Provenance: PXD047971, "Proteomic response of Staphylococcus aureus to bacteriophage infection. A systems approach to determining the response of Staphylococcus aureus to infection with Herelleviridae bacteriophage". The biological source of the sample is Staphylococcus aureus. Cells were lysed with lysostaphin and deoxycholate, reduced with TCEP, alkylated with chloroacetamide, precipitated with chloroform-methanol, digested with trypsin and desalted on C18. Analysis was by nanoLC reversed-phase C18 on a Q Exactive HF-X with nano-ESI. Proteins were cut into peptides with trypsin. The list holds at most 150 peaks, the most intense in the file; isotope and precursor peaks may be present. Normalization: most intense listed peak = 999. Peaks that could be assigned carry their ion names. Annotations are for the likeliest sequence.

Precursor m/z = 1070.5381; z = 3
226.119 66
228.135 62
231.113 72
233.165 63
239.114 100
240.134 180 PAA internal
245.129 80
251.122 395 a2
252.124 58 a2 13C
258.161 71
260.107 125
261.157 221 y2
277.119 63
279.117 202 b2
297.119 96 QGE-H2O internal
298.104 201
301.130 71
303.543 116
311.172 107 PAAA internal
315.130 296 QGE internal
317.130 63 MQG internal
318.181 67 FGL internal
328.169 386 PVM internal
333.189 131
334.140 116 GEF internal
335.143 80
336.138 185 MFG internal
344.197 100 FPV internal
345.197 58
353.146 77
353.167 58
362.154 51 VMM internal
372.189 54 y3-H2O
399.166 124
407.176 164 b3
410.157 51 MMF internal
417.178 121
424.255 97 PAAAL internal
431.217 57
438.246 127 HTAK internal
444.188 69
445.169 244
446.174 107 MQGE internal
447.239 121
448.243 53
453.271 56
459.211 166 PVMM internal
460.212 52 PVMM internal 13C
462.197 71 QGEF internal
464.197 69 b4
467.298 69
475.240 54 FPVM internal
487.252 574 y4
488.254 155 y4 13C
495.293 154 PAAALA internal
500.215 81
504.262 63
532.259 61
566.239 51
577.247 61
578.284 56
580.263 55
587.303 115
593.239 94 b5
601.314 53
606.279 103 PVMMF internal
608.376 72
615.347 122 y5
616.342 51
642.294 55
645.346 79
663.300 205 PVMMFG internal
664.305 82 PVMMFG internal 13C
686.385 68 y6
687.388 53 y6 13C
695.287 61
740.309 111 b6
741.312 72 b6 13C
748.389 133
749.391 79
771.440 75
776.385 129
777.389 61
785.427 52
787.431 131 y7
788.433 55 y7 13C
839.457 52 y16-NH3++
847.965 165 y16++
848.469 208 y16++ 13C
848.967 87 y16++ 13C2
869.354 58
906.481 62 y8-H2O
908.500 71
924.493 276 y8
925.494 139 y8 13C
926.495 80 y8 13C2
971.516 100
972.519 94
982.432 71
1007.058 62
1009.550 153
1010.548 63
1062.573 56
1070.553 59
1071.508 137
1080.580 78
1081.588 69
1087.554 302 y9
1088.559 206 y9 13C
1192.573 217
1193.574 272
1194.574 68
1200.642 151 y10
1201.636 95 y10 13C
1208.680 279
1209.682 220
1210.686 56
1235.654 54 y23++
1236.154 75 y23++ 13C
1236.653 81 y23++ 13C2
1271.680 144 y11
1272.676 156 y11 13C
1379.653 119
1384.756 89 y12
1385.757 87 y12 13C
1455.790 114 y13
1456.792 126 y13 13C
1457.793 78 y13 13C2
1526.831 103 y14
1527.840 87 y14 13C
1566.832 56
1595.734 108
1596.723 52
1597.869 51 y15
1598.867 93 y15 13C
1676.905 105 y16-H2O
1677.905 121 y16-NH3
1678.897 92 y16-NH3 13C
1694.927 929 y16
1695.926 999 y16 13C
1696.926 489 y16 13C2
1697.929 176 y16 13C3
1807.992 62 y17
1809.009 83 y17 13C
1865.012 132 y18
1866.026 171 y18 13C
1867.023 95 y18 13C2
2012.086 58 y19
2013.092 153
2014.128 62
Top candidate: FMQGEFPVMMFGLPAAALAIYHTAKPENK (99%)
PTMs: none
Monoisotopic mass: 3208.5912 Da
Matched intensity: 65%
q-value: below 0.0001
Protein: PTS system glucose-specific EIICBA component (ptsG, Q99X32)
Protein positions: 273-301
Taxon: Staphylococcus aureus
Residues whose order the peaks leave open: F1-M2, P7-M10, P26-E27, N28-K29